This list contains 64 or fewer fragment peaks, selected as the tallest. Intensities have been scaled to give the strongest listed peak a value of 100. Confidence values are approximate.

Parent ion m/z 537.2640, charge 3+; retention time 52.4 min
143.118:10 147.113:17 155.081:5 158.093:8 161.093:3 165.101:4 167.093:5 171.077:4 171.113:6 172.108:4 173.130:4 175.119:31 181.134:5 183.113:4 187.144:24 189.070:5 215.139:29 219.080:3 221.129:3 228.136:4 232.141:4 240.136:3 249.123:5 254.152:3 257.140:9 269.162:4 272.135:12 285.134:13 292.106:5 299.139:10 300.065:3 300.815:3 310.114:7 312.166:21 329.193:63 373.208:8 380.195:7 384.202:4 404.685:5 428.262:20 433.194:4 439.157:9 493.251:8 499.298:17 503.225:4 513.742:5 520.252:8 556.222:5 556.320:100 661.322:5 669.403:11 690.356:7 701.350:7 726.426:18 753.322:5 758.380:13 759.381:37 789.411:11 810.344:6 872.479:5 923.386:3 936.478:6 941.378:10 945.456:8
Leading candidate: GDHEKGEMGLGAVPGR
Chance of being right: 99%
Next best: nothing close
Mods: none
Calculated monoisotopic mass: 1608.7678 Da
Mass error: +1.4 ppm
Share of listed intensity explained: 52%
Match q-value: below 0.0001
Organism: Rattus norvegicus
Assigned peaks:
y6 556.32
y3 329.19
y1 175.12
y3-NH3 312.17
y4 428.26
y8 726.43
y5 499.30
y7 669.40
internal GL-CO 143.12
b9 941.38
b4 439.16
y1-NH3 158.09
b3 310.11
internal GL 171.11
b3-H2O 292.11
b7 753.32
internal PG 155.08
internal MG 189.07
y3²⁺ 165.10
y2 232.14
internal GLG 228.14
internal VPG 254.15

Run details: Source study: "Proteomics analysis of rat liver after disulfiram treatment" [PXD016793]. In terms of species, the sample is from Rattus norvegicus. Digestion protease: trypsin. Instrument = Q Exactive; fragmentation = HCD.